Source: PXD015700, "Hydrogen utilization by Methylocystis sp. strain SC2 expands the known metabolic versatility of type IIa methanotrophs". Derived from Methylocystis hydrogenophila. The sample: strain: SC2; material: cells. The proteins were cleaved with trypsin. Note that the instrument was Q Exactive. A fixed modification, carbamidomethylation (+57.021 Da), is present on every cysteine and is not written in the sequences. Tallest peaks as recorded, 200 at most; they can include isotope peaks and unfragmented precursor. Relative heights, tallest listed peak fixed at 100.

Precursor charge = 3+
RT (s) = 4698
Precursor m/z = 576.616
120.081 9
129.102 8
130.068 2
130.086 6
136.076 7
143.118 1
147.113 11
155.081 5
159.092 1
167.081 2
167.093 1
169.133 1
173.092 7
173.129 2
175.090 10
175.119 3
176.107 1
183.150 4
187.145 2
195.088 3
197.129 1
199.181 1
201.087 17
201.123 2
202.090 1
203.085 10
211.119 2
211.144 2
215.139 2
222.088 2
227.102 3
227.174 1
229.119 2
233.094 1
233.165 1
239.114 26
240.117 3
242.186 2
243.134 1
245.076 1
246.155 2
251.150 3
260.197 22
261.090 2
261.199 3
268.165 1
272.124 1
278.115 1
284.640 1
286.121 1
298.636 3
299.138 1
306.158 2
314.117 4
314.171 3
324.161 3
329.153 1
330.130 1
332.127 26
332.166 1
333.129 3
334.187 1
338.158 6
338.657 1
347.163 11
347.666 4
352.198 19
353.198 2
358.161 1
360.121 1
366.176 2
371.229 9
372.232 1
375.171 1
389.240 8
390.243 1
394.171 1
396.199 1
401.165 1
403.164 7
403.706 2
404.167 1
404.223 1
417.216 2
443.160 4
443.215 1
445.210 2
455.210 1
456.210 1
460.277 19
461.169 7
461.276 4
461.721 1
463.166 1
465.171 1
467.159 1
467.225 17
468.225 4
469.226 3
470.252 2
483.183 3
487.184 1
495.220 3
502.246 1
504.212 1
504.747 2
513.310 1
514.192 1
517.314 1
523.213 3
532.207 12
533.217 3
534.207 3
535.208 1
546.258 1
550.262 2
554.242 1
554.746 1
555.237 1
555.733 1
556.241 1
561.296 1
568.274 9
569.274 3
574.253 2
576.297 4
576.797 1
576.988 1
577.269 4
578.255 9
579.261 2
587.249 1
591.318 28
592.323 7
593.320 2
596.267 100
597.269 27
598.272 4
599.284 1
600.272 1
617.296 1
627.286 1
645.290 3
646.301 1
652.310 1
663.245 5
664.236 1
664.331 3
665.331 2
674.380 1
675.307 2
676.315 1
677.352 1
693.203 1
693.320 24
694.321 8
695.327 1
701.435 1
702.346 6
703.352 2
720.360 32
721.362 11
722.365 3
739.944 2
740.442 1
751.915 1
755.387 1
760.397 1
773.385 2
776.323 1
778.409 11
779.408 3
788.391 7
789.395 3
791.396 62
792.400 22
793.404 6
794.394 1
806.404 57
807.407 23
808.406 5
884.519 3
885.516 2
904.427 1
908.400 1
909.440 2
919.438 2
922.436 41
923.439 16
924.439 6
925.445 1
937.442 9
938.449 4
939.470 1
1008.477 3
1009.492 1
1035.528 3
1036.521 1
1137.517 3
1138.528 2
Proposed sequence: THIDEPLMAEMAEIK 99%
Elemental formula: C74H122N18O25S2
Calculated monoisotopic mass: 1726.8270 Da
Intensity explained: 84%
Cleavages seen: 13 of 14
Source protein: Signal recognition particle protein (ffh, A0ABX6EHS4)
Neutral mass: 1726.826 Da
Order not fixed by the main ion series: T1-H2
Identified fragments:
129.102 y1-18
130.086 y1-17
147.113 y1
173.092 int(AE-28)
175.090 int(MA-28)
183.150 int(PL-28)
201.087 int(AE)
201.123 int(ID-28)
202.090 int(AE)+i
203.085 int(MA)
211.119 a2
211.144 int(PL)
215.139 int(EI-28)
227.102 int(EP)
229.119 int(ID)
233.094 int(EM-28)
239.114 b2
240.117 b2+i
242.186 y2-18
243.134 int(EI)
245.076 int(DE)
251.150 int(HI)
260.197 y2
261.090 int(EM)
261.199 y2+i
298.636 b5^2
299.138 b5^2+i
314.117 int(MAE-18)
314.171 int(AEI)
332.127 int(MAE)
333.129 int(MAE)+i
334.187 b3-18
338.158 b6-18^2
338.657 b6-18^2+i
347.163 b6^2
347.666 b6^2+i
352.198 b3
353.198 b3+i
358.161 int(IDE)
366.176 int(HID)
371.229 y3-18
372.232 y3-18+i
389.240 y3
390.243 y3+i
396.199 y7^2
403.164 int(AEMA)
403.706 b7^2
404.167 int(AEMA)+i
445.210 int(LMAE)
460.277 y4
461.169 int(EMAE)
461.276 y4+i
461.721 y8^2
463.166 int(MAEM)
467.225 b4
468.225 b4+i
495.220 int(HIDE)
504.747 b9^2
568.274 a5
569.274 a5+i
578.255 b5-18
579.261 b5-18+i
591.318 y5
592.323 y5+i
596.267 b5
597.269 b5+i
598.272 b5+2i
675.307 b6-18
676.315 b6-18+i
693.320 b6
694.321 b6+i
695.327 b6+2i
702.346 y6-18
703.352 y6-18+i
720.360 y6
721.362 y6+i
722.365 y6+2i
773.385 y7-18
778.409 a7
779.408 a7+i
788.391 b7-18
789.395 b7-18+i
791.396 y7
792.400 y7+i
793.404 y7+2i
806.404 b7
807.407 b7+i
808.406 b7+2i
904.427 y8-18
919.438 b8-18
922.436 y8
923.439 y8+i
924.439 y8+2i
925.445 y8+3i
937.442 b8
938.449 b8+i
1008.477 b9
1035.528 y9
1137.517 b10
1138.528 b10+i